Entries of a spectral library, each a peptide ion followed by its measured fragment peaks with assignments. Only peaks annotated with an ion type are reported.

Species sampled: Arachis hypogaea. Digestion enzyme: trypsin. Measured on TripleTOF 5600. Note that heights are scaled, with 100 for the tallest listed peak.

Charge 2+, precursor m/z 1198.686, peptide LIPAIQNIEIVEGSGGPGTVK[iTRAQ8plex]
	305.210 = 38 [whole tag]
	395.270 = 47 [b4]
	451.312 = 85 [y1]
	469.272 = 33 [int. IQNI]
	508.352 = 30 [b5]
	550.388 = 83 [y2]
	733.420 = 53 [b7-NH3]
	750.440 = 37 [b7]
	805.500 = 81 [y5]
	919.548 = 91 [y7]
	992.582 = 29 [b9]
	1006.580 = 37 [y8]
	1063.598 = 100 [y9]
	1077.108 = 30 [y19-NH3^2]
	1085.586 = 44 [y19^2]
	1174.632 = 33 [y10-H2O]
	1192.665 = 78 [y10]
	1291.728 = 72 [y11]
	1404.783 = 35 [y12]
Posterior probability: 99%

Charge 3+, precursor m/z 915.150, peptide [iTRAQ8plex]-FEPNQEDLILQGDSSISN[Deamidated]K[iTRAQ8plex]
	424.286 = 7 [a1]
	451.321 = 41 [y1]
	452.283 = 39 [b1]
	553.338 = 8 [a2]
	566.344 = 20 [y2]
	581.325 = 100 [b2]
	584.237 = 16 [int. PNQED]
	653.379 = 29 [y3]
	792.425 = 8 [b4]
	1049.514 = 12 [b6]
	1112.560 = 7 [y8]
	1164.557 = 52 [b7]
	1277.651 = 33 [b8]
	1390.701 = 10 [b9]
Posterior probability: 99%

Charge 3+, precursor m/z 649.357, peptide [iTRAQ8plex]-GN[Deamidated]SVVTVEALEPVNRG
	169.135 = 13 [int. PV-CO]
	173.128 = 18 [int. VT-CO]
	183.113 = 12 [int. VT-H2O]
	197.130 = 9 [int. PV]
	201.125 = 19 [int. VT]
	232.139 = 7 [y2]
	305.213 = 12 [whole tag]
	329.161 = 18 [y3-NH3]
	346.185 = 14 [y3]
	362.232 = 12 [b1]
	525.287 = 16 [y5-NH3]
	542.305 = 100 [y5]
	546.276 = 13 [b3-H2O]
	564.291 = 34 [b3]
	645.360 = 8 [b4-H2O]
	653.336 = 7 [y6-H2O]
	663.359 = 58 [b4]
	671.354 = 19 [y6]
	762.435 = 36 [b5]
	784.417 = 9 [y7]
	845.469 = 46 [b6-H2O]
	855.464 = 21 [y8]
	863.477 = 15 [b6]
	944.527 = 10 [b7-H2O]
	984.513 = 14 [y9]
	1091.609 = 7 [b8]
Posterior probability: 95%

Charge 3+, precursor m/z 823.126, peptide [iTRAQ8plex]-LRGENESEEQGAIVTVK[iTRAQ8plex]
	418.298 = 20 [b1]
	451.314 = 100 [y1]
	550.382 = 25 [y2]
	601.316 = 23 [b8-H2O^2]
	750.497 = 57 [y4]
	760.463 = 16 [b4]
	794.395 = 15 [b12-NH3^2]
	802.901 = 56 [b12^2]
	859.430 = 17 [b13^2]
	991.633 = 25 [y7]
	1003.556 = 29 [b6]
	1072.557 = 14 [b7-H2O]
	1090.589 = 34 [b7]
	1191.620 = 18 [a8]
	1219.610 = 65 [b8]
	1348.651 = 64 [b9]
	1458.721 = 24 [b10-H2O]
	1476.746 = 65 [b10]
	1515.745 = 24 [b11-H2O]
	1533.762 = 38 [b11]
	2467.345 = 35 [precursor]
Posterior probability: 99%

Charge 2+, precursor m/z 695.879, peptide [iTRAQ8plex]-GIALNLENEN
	133.059 = 14 [y1]
	244.093 = 66 [y2-H2O]
	299.174 = 10 [int. ALN]
	359.122 = 18 [y3-NH3]
	362.235 = 45 [b1]
	447.329 = 15 [a2]
	475.322 = 48 [b2]
	546.359 = 94 [b3]
	659.445 = 49 [b4]
	773.487 = 100 [b5]
	886.570 = 26 [b6]
	1015.623 = 31 [b7]
	1129.661 = 18 [b8]
Posterior probability: 99%